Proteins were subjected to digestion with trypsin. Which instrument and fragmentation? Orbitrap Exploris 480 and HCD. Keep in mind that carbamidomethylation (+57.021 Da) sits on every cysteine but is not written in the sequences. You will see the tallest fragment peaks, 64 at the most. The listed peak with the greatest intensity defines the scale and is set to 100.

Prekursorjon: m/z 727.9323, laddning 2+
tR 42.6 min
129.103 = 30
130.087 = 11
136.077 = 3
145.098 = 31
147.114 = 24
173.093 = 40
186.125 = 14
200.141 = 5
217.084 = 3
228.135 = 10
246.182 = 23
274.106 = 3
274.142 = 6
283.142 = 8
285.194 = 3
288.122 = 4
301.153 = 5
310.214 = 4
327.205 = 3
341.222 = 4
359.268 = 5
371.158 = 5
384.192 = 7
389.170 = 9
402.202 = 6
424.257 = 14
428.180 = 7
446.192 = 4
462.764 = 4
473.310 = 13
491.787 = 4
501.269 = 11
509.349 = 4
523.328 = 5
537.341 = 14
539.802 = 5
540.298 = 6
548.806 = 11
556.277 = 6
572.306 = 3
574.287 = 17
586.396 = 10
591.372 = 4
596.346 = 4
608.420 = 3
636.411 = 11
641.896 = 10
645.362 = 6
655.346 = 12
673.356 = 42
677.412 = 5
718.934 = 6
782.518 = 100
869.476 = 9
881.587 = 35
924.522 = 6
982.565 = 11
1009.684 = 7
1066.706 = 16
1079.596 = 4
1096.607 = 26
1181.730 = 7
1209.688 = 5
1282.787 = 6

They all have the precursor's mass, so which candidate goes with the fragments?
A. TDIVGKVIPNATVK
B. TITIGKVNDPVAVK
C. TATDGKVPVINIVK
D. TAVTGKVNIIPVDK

Option: C; peptide: TATDGKVPVINIVK. Count the b and y ions that match: 5 for A, 4 for B, 26 for C and 5 for D.

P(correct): 99%
Fragment assignments:
mz,ion
147.114,y1
246.182,y2
359.268,y3
473.310,y4
586.396,y5
782.518,y7
881.587,y8
1009.684,y9
1066.706,y10
1181.730,y11
591.372,y11^2
1282.787,y12
641.896,y12^2
677.412,y13^2
173.093,b2
274.142,b3
389.170,b4
446.192,b5
574.287,b6
673.356,b7
869.476,b9
982.565,b10
491.787,b10^2
1096.607,b11
548.806,b11^2
1209.688,b12
129.103,y1-H2O
130.087,y1-NH3
371.158,b4-H2O
428.180,b5-H2O
556.277,b6-H2O
655.346,b7-H2O
539.802,b11-H2O^2
540.298,b11-NH3^2
596.346,b12-H2O^2
145.098,a2
645.362,a7
718.934,parent-H2O^2
186.125,GK internal
200.141,IN-CO internal
217.084,TD internal
228.135,IN internal
274.106,TDG internal
285.194,GKV internal
288.122,ATD internal
301.153,DGK internal
310.214,PVI internal
327.205,VIN internal
341.222,INI internal
402.202,TDGK internal
424.257,PVIN internal
537.341,PVINI internal
636.411,PVINIV internal